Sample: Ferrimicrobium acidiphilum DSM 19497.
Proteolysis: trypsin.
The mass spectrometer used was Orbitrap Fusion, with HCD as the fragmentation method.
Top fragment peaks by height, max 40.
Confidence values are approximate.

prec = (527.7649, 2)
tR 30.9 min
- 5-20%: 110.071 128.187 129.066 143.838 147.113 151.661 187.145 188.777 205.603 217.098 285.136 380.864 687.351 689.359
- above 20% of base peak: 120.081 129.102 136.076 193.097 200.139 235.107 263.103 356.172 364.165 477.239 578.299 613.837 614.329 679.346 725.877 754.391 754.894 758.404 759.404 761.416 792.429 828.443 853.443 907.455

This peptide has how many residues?
It contains 9 residues.

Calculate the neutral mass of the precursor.
The value is 1053.515 Da, the product of (m/z − 1.00728) and 2.

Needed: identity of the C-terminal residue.
K, that is, lysine.

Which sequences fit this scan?
FDLTTIGC[Carbamidomethyl]K (0.99)

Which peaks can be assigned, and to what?
imm. F at 120.081; y1-18 at 129.102; y1 at 147.113; a2 at 235.107; b2 at 263.103; y3 at 364.165; b4 at 477.239; y5 at 578.299; y6 at 679.346; y7 at 792.429; y8 at 907.455

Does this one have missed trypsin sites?
No.

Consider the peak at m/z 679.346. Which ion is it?
That peak, m/z 679.346, is y6: the last 6 residues (TTIGCK), charge 1+.

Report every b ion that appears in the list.
b2 and b4.

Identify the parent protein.
TIGR04255 family protein (FEAC_15140, A0A0D8FWV6), residues 264 to 272.